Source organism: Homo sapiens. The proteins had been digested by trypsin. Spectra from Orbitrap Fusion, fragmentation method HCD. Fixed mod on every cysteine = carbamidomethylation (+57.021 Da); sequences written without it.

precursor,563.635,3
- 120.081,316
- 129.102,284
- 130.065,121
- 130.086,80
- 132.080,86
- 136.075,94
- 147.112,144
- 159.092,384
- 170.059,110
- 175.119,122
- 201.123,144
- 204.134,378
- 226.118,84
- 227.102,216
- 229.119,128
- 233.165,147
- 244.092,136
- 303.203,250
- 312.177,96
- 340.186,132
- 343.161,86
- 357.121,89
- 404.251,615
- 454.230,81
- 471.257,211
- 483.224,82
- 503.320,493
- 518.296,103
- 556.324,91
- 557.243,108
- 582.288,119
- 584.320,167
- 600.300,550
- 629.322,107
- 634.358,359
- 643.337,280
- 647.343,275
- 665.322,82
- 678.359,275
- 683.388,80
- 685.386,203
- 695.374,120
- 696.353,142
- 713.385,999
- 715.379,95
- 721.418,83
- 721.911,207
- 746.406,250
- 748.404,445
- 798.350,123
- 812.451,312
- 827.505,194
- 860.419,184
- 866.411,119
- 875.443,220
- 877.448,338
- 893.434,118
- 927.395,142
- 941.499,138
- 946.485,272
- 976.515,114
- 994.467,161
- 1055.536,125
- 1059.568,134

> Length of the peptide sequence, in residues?
Peptide length = 15 residues.

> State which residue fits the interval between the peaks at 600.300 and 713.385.
The difference is 113.085, which corresponds to leucine or isoleucine (L/I), residue mass 113.084.

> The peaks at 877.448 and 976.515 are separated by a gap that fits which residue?
The difference is 99.067, which corresponds to valine (V), residue mass 99.068.

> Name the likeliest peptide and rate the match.
KDQVELVENMVTVGK [high, 99%]

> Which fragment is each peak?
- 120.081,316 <?>
- 129.102,284 <y1-H2O>
- 130.065,121 <?>
- 130.086,80 <y1-NH3>
- 132.080,86 <?>
- 136.075,94 <?>
- 147.112,144 <y1>
- 159.092,384 <?>
- 170.059,110 <?>
- 175.119,122 <?>
- 201.123,144 <internal VT>
- 204.134,378 <y2>
- 226.118,84 <b2-H2O>
- 227.102,216 <b2-NH3>
- 229.119,128 <internal VE>
- 233.165,147 <?>
- 244.092,136 <internal DQ>
- 303.203,250 <y3>
- 312.177,96 <?>
- 340.186,132 <?>
- 343.161,86 <internal DQV>
- 357.121,89 <?>
- 404.251,615 <y4>
- 454.230,81 <b4-NH3>
- 471.257,211 <b4>
- 483.224,82 <?>
- 503.320,493 <y5>
- 518.296,103 <?>
- 556.324,91 <?>
- 557.243,108 <?>
- 582.288,119 <b5-H2O>
- 584.320,167 <?>
- 600.300,550 <b5>
- 629.322,107 <?>
- 634.358,359 <y6>
- 643.337,280 <?>
- 647.343,275 <?>
- 665.322,82 <?>
- 678.359,275 <?>
- 683.388,80 <?>
- 685.386,203 <a6>
- 695.374,120 <b6-H2O>
- 696.353,142 <b6-NH3>
- 713.385,999 <b6>
- 715.379,95 <?>
- 721.418,83 <?>
- 721.911,207 <?>
- 746.406,250 <?>
- 748.404,445 <y7>
- 798.350,123 <?>
- 812.451,312 <b7>
- 827.505,194 <?>
- 860.419,184 <y8-NH3>
- 866.411,119 <?>
- 875.443,220 <?>
- 877.448,338 <y8>
- 893.434,118 <?>
- 927.395,142 <?>
- 941.499,138 <b8>
- 946.485,272 <?>
- 976.515,114 <y9>
- 994.467,161 <?>
- 1055.536,125 <b9>
- 1059.568,134 <?>

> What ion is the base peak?
The peak at m/z 713.385 is b6: the first 6 residues (KDQVEL), charge 1+.